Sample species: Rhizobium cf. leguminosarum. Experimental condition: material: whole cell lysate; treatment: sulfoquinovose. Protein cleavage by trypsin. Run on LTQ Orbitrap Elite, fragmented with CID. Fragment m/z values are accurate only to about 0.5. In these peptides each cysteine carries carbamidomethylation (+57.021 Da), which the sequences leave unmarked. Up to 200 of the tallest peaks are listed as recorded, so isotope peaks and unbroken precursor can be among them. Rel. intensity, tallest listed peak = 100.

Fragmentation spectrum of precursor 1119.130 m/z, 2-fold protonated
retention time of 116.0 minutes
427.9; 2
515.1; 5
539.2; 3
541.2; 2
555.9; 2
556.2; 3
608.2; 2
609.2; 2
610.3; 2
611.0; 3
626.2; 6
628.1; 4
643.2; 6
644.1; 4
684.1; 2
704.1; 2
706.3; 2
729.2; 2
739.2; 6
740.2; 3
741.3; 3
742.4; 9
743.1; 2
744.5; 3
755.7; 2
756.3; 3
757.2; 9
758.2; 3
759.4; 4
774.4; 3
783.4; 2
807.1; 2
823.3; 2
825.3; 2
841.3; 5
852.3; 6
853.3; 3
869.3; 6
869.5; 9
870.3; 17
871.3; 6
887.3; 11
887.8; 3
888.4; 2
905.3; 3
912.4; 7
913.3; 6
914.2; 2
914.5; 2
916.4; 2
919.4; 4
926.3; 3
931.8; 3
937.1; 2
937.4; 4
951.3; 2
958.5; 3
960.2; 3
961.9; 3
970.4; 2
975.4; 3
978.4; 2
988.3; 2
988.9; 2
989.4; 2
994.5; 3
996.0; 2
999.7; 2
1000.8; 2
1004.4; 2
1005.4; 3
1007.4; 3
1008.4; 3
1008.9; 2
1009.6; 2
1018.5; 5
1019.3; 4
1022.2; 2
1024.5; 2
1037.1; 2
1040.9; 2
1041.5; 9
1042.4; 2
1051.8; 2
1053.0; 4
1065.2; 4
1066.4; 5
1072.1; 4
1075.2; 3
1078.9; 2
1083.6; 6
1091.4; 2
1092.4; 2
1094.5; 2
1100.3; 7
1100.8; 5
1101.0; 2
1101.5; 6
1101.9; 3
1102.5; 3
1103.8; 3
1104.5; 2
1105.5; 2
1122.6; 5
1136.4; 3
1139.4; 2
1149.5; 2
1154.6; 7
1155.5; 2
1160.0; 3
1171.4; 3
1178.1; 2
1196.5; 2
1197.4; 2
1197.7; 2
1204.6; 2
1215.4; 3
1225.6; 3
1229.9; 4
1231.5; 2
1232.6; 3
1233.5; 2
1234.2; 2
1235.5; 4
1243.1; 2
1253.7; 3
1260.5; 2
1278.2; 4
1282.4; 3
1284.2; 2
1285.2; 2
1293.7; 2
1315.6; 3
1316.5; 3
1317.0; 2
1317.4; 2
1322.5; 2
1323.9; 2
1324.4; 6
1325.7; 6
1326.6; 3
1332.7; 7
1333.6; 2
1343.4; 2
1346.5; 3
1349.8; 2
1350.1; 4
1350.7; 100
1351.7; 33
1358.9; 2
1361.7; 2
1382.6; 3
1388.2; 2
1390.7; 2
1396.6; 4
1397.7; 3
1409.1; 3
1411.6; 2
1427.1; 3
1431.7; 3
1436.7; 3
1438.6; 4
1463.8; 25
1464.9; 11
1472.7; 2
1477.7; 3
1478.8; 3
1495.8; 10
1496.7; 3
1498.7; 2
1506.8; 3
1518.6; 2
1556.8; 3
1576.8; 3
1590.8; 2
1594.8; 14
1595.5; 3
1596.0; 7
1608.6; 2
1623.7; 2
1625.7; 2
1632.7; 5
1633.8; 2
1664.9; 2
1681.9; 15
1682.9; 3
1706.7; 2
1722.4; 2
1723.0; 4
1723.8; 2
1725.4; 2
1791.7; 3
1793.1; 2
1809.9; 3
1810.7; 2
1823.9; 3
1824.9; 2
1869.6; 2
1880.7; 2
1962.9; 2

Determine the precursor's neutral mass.
2236.245 Da, found by subtracting 1.00728 from the m/z and multiplying the difference by 2.

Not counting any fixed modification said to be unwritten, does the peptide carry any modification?
Modifications to report: none.

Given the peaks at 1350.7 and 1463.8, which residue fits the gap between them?
Gap: 113.1 | Match: leucine or isoleucine (L/I) | Residue mass: 113.1

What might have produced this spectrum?
* LSNLQSMLPVLEAVVQTGKPL [99%]

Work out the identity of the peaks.
  539.2 b5-NH3
  556.2 b5
  742.4 y7
  757.2 b7-NH3
  758.2 b7-NH3+i
  774.4 b7
  869.5 b8-H2O
  870.3 b8-NH3
  871.3 b8-NH3+i
  887.3 b8
  912.4 y9
  1041.5 y10
  1042.4 y10+i
  1083.6 b10
  1154.6 y11
  1155.5 y11+i
  1253.7 y12
  1325.7 b12
  1326.6 b12+i
  1332.7 y13-H2O
  1350.7 y13
  1351.7 y13+i
  1463.8 y14
  1464.9 y14+i
  1495.8 b14
  1496.7 b14+i
  1594.8 y15 or b15
  1681.9 y16
  1682.9 y16+i
  1723.0 b16
  1723.8 b16+i
  1823.9 b17
  1824.9 b17+i